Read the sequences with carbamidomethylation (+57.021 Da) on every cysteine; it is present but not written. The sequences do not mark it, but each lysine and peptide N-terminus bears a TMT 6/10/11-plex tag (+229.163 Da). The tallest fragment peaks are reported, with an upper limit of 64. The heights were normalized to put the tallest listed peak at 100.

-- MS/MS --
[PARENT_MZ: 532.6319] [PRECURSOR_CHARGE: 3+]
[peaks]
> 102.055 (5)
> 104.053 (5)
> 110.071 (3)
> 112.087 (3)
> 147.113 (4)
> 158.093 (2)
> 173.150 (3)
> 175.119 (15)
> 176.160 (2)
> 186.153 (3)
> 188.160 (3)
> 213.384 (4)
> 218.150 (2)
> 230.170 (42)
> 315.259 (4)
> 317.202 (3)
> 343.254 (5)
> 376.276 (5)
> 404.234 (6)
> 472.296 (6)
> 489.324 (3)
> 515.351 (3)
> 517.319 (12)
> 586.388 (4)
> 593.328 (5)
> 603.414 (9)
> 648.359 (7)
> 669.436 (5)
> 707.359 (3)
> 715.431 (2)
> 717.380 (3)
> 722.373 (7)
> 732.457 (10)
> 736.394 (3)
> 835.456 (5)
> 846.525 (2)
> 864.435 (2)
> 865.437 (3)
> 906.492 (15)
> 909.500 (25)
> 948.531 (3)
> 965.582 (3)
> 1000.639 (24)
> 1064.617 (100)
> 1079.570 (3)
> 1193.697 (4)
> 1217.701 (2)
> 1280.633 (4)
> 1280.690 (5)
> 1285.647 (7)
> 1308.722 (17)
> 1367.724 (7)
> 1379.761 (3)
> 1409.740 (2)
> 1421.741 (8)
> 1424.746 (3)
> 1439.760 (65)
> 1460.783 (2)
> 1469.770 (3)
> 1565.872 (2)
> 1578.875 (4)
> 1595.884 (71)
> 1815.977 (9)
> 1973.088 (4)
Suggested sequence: SSLMSEEAKR [high, 99%]
Mods: only the fixed ones
Molecular formula: C61[13C]8H120N16[15N]2O22S
Error: -1.0 ppm
Explained intensity: 35%
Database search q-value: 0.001
From protein: Syntaxin-8 (STX8, Q9UNK0)
Fragment matches:
102.055 E immonium
104.053 M immonium
112.087 R-NH3 immonium
158.093 y(1)-NH3
175.119 y(1)
230.170 cleaved tag
317.202 b(1)
404.234 b(2)
489.324 a(3)
515.351 y(2)-NH3
517.319 b(3)
586.388 y(3)-NH3
603.414 y(3)
648.359 b(4)
715.431 y(4)-NH3
717.380 b(5)-H2O
732.457 y(4)
864.435 b(6)
948.531 y(6)
1079.570 y(7)
1595.884 precursor

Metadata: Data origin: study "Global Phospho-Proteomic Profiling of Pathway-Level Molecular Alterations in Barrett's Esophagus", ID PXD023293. Sample: Homo sapiens. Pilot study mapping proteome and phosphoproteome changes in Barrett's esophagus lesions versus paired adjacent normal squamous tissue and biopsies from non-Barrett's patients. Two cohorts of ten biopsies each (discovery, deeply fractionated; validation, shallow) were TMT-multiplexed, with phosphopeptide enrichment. Recorded for this sample: material: esophageal biopsy; multiplexed: Barrett's esophagus, paired adjacent normal and non-Barrett's control biopsies. The sample was digested using trypsin. The mass spectrometer was Q Exactive HF-X. Fragment peaks have been charge-reduced to 1+ wherever their charge could be determined.